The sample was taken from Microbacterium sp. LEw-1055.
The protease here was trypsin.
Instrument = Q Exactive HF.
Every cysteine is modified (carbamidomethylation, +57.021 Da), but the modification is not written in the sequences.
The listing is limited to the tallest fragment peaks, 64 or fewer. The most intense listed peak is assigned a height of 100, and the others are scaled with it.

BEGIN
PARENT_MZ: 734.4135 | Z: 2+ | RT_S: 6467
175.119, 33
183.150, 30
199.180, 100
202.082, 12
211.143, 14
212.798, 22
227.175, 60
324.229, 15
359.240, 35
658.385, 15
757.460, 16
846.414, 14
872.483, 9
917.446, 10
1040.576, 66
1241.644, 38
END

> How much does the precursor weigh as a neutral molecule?
Using (m/z − 1.00728) × 2, the mass is 1466.812 Da.

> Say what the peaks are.
175.119 y1 | 359.240 y3 | 658.385 y6 | 757.460 y7 | 872.483 y8 | 1040.576 y10 | 1241.644 y12 | 227.175 b2 | 199.180 a2 | 202.082 int(NS)

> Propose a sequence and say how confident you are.
LINSPADVLADALR (prob. 99%)

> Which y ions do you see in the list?
y1, y3, y6, y7, y8, y10 and y12.

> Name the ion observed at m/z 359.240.
The identity of the m/z 359.240 peak is y3: the last 3 residues (ALR), charge 1+.

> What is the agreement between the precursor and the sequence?
m/z (calc) = 734.4119; error = +2.1 ppm.

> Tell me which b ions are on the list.
b2.